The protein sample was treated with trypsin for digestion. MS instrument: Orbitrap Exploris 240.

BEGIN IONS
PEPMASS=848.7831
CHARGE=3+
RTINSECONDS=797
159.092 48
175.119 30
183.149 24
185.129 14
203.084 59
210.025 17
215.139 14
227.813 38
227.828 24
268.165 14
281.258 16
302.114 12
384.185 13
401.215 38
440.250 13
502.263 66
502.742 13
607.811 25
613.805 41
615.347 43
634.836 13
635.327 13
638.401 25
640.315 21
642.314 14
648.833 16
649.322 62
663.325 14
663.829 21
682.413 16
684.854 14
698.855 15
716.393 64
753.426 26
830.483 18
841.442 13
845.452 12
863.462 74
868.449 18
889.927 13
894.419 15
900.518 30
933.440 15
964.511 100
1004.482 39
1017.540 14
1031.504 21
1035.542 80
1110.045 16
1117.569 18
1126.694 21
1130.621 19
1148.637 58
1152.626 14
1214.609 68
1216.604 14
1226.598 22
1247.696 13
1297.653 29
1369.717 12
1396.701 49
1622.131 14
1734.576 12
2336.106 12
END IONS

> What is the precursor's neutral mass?
Multiplying (m/z − 1.00728) by 3 gives a neutral mass of 2543.327 Da.

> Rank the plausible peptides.
TRGPLLDN(+0.98)GSVDAVIATFTITPER
Probability: 98%
Not ruled out: none in contention

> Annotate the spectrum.
y1: 175.119
int(IA): 185.129
int(TI): 215.139
int(GPL): 268.165
y3-NH3: 384.185
y3: 401.215
y4: 502.263
b12 2+: 613.805
y5: 615.347
b6: 638.401
b13-H2O 2+: 640.315
b13 2+: 649.322
b14 2+: 698.855
y6: 716.393
b7: 753.426
b17 2+: 841.442
y7-H2O: 845.452
y7: 863.462
b8: 868.449
y8: 964.511
y9-H2O: 1017.540
y9: 1035.542
y10-H2O: 1130.621
y10: 1148.637
b12: 1226.598
y11: 1247.696
b13: 1297.653
b14: 1396.701

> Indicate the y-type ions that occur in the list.
y1, y3, y4, y5, y6, y7, y8, y9, y10 and y11.

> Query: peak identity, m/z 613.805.
The ion at m/z 613.805 is b12 2+, corresponding to the first 12 residues (TRGPLLDNGSVD), charge 2+.

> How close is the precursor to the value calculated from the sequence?
m/z calculated: 848.7817. Resulting error: +1.7 ppm.

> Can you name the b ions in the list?
b6, b7, b8, b12, b13, b14 and b17.